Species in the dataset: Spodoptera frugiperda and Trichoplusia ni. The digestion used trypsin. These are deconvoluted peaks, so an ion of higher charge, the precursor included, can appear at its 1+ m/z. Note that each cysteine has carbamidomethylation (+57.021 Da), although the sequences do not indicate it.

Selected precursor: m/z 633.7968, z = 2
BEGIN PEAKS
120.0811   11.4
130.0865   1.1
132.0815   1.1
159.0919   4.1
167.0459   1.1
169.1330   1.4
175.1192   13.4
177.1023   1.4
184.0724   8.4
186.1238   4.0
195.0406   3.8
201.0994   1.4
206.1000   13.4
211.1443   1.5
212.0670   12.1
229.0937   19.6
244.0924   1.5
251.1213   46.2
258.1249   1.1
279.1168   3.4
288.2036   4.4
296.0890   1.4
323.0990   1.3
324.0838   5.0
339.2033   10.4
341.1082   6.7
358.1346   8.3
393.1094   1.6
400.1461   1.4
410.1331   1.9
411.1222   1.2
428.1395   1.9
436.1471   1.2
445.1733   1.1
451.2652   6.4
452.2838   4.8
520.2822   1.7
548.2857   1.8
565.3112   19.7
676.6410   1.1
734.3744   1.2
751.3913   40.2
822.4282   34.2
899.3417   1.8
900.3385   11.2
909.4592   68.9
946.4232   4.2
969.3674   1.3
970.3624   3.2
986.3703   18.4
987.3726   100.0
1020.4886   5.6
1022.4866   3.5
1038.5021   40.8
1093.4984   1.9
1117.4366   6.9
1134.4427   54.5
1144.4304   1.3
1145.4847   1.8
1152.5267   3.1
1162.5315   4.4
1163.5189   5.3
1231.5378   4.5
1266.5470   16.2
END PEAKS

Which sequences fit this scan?
- NNESAWNYLR | near certain, 99%

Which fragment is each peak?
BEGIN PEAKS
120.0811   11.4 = ?
130.0865   1.1 = ?
132.0815   1.1 = ?
159.0919   4.1 = imm. W
167.0459   1.1 = ?
169.1330   1.4 = ?
175.1192   13.4 = y1
177.1023   1.4 = ?
184.0724   8.4 = ?
186.1238   4.0 = ?
195.0406   3.8 = ?
201.0994   1.4 = a2
206.1000   13.4 = ?
211.1443   1.5 = ?
212.0670   12.1 = b2-17
229.0937   19.6 = b2
244.0924   1.5 = internal NE
251.1213   46.2 = ?
258.1249   1.1 = internal AW
279.1168   3.4 = ?
288.2036   4.4 = y2
296.0890   1.4 = ?
323.0990   1.3 = ?
324.0838   5.0 = ?
339.2033   10.4 = ?
341.1082   6.7 = b3-17
358.1346   8.3 = b3
393.1094   1.6 = ?
400.1461   1.4 = ?
410.1331   1.9 = ?
411.1222   1.2 = ?
428.1395   1.9 = b4-17
436.1471   1.2 = ?
445.1733   1.1 = b4
451.2652   6.4 = y3
452.2838   4.8 = ?
520.2822   1.7 = ?
548.2857   1.8 = y4-17
565.3112   19.7 = y4
676.6410   1.1 = ?
734.3744   1.2 = ?
751.3913   40.2 = y5
822.4282   34.2 = y6
899.3417   1.8 = ?
900.3385   11.2 = ?
909.4592   68.9 = y7
946.4232   4.2 = ?
969.3674   1.3 = ?
970.3624   3.2 = ?
986.3703   18.4 = ?
987.3726   100.0 = ?
1020.4886   5.6 = y8-18
1022.4866   3.5 = ?
1038.5021   40.8 = y8
1093.4984   1.9 = ?
1117.4366   6.9 = ?
1134.4427   54.5 = ?
1144.4304   1.3 = ?
1145.4847   1.8 = ?
1152.5267   3.1 = ?
1162.5315   4.4 = ?
1163.5189   5.3 = ?
1231.5378   4.5 = ?
1266.5470   16.2 = ?
END PEAKS

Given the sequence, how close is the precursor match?
With a calculated m/z of 633.7967, the error comes to +0.1 ppm.

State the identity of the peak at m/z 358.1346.
m/z 358.1346, ion b3, the first 3 residues (NNE), charge 1+.

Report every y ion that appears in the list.
y1, y2, y3, y4, y5, y6, y7 and y8.

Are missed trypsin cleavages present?
Zero.